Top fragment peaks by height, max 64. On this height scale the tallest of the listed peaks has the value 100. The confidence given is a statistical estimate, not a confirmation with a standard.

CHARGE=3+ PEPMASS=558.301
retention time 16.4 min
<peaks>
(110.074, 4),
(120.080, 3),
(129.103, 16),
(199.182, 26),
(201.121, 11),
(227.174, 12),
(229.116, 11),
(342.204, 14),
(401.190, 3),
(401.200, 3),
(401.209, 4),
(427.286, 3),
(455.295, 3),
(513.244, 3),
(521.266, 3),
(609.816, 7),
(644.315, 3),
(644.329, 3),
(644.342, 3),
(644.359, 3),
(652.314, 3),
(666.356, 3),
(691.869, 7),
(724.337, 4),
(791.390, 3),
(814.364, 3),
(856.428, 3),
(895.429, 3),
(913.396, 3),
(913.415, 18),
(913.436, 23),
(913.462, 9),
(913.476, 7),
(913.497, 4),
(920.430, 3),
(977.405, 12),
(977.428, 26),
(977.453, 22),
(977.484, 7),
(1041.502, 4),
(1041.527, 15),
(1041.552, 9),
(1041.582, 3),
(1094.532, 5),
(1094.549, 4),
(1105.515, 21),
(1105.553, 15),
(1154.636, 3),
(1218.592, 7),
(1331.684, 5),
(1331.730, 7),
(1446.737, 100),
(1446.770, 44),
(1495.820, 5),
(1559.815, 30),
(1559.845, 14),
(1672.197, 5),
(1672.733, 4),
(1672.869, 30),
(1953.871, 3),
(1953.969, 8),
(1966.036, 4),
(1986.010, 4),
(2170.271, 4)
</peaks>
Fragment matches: [(401.200, "y4"), (644.342, "y6 +SR"), (920.430, "y8 +EM(ox)"), (977.428, "y9 +G"), (1105.515, "y10 +K"), (1218.592, "y11 +I"), (609.816, "y11 2+"), (1331.684, "y12 +I"), (666.356, "y12 2+"), (1446.737, "y13 +D"), (1559.815, "y14 +L"), (227.174, "b2 +IL"), (342.204, "b3 +D"), (455.295, "b4 +I"), (229.116, "y2-H2O"), (913.436, "y9-CH4SO"), (1495.820, "y14-CH4SO"), (199.182, "a2")]
Candidates:
1. ILDIIKGEM(ox)SRPGEV: 0.99
PTMs: oxidation on M9; Formula: C72H125N19O24S; Matched intensity: 46%; Backbone bonds with an ion: 9 of 14; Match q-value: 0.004; Residues the ladder does not order: E8-M9, S10-R11, P12-V15

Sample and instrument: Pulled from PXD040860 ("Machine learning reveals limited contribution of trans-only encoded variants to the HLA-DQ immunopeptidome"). This one is from Homo sapiens. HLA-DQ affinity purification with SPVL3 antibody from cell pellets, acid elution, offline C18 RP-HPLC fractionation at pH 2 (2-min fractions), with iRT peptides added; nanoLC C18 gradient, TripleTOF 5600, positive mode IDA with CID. Enzyme field: none; sample not digested. The spectra were recorded on TripleTOF 5600.